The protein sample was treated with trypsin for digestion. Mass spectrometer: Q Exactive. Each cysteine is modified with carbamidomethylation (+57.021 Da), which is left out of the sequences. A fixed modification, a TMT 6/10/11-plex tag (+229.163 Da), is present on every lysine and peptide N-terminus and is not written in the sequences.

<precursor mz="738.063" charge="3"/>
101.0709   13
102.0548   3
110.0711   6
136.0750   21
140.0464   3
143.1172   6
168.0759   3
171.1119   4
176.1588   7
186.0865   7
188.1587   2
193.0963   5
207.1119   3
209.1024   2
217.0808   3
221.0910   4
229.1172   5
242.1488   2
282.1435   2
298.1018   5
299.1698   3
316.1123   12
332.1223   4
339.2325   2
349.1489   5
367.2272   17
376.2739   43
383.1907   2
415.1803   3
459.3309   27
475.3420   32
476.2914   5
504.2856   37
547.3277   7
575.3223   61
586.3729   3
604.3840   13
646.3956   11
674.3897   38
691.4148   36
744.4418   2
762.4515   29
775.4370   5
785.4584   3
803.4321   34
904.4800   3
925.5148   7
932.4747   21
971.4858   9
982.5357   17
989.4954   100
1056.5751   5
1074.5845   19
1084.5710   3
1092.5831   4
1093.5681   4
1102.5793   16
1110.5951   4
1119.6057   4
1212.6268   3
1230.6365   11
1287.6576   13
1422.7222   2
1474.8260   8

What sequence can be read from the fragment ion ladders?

Precursor neutral mass is 2211.167 Da (m/z 738.063, charge state 3+).

y-ion series, C-terminus onward, starting at 19.018 (water plus a proton):
y1 376.2739: +357.2561 = K(+229.16)
y2 475.3420: +99.0681 = V
y3 604.3840: +129.0420 = E
y4 691.4148: +87.0308 = S
y5 762.4515: +71.0367 = A
y6 925.5148: +163.0633 = Y
y7 982.5357: +57.0209 = G
y8 1110.5951: +128.0594 = Q
Last y ion to MH+: 1101.58 = unidentified residues

Here is the b series, read from the N-terminus and starting from a proton (1.007):
b1 367.2272: +366.2199 = H with the terminal +229.16
b2 504.2856: +137.0584 = H
b3 575.3223: +71.0367 = A
b4 674.3897: +99.0674 = V
b5 803.4321: +129.0424 = E
b6 932.4747: +129.0426 = E
b7 989.4954: +57.0207 = G
b8 1102.5793: +113.0839 = L/I
b9 1230.6365: +128.0572 = Q
b10 1287.6576: +57.0211 = G

Peptide match HHAVEEGIQGYASEVK; calc. mass 2211.169 Da. These steps cannot tell L from I.

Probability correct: 0.99
Annotation:
Q immonium: 101.0709
E immonium: 102.0548
H immonium: 110.0711
Y immonium: 136.0750
int(AV-CO): 143.1172
int(AV): 171.1119
int(QG): 186.0865
int(GY-CO): 193.0963
int(HA): 209.1024
int(SE): 217.0808
int(GY): 221.0910
int(VE): 229.1172
int(IQ): 242.1488
int(EEG-H2O): 298.1018
int(GIQ): 299.1698
int(EEG): 316.1123
a1: 339.2325
int(QGY): 349.1489
b1: 367.2272
y1: 376.2739
int(VEEG): 415.1803
y2: 475.3420
a2: 476.2914
b2: 504.2856
a3: 547.3277
b3: 575.3223
y3-H2O: 586.3729
y3: 604.3840
a4: 646.3956
b4: 674.3897
y4: 691.4148
y5-H2O: 744.4418
y5: 762.4515
a5: 775.4370
b5: 803.4321
a6: 904.4800
y6: 925.5148
b6: 932.4747
b7-H2O: 971.4858
y7: 982.5357
b7: 989.4954
a8: 1074.5845
b8-H2O: 1084.5710
y8-H2O: 1092.5831
y8-NH3: 1093.5681
b8: 1102.5793
y8: 1110.5951
b9-H2O: 1212.6268
b9: 1230.6365
b10: 1287.6576